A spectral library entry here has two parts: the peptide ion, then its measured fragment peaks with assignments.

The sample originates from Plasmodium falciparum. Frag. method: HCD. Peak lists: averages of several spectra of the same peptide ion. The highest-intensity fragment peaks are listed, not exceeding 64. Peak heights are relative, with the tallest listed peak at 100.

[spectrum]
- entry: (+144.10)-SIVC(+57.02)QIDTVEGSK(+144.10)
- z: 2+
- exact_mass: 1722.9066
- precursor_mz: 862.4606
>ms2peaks
110.0708 (int. 31)
129.0651 (int. 10)
136.0752 (int. 25)
145.1082 (int. 39) = cleaved tag
173.5262 (int. 16)
175.1187 (int. 14)
181.0598 (int. 9)
186.0880 (int. 9)
197.1283 (int. 12)
212.1022 (int. 12)
232.1403 (int. 26) = b1
251.1500 (int. 11)
291.2147 (int. 100) = y1
301.1988 (int. 10)
345.2260 (int. 18) = b2
348.2345 (int. 13)
348.9189 (int. 9)
378.2456 (int. 28) = y2
388.2682 (int. 40)
402.2457 (int. 14)
404.2117 (int. 14)
404.2983 (int. 24)
416.2991 (int. 21) = a3
424.4593 (int. 12)
424.4948 (int. 12)
424.5238 (int. 11)
435.2688 (int. 49) = y3
444.2940 (int. 27) = b3
508.1462 (int. 11)
513.3156 (int. 19)
516.2822 (int. 14)
530.3908 (int. 14)
537.2681 (int. 9)
546.3009 (int. 9) = y4-H2O
551.2818 (int. 14)
556.3212 (int. 13)
564.3127 (int. 34) = y4
598.3304 (int. 9)
603.3148 (int. 11)
604.3241 (int. 19) = b4
621.8447 (int. 9)
624.8649 (int. 14)
625.3650 (int. 17)
629.4594 (int. 18)
647.3110 (int. 14)
653.3511 (int. 10)
663.3788 (int. 12) = y5
698.3915 (int. 11)
706.5301 (int. 9)
732.3845 (int. 17) = b5
764.4295 (int. 26) = y6
776.4083 (int. 10)
777.8661 (int. 11)
797.4116 (int. 10)
817.4666 (int. 10)
818.4146 (int. 11)
854.4496 (int. 10)
860.5005 (int. 10)
879.4553 (int. 20) = y7
949.4714 (int. 11)
975.4713 (int. 9)
978.2590 (int. 9)
992.4754 (int. 49)
1015.1226 (int. 9)
ID confidence: almost certain, 99%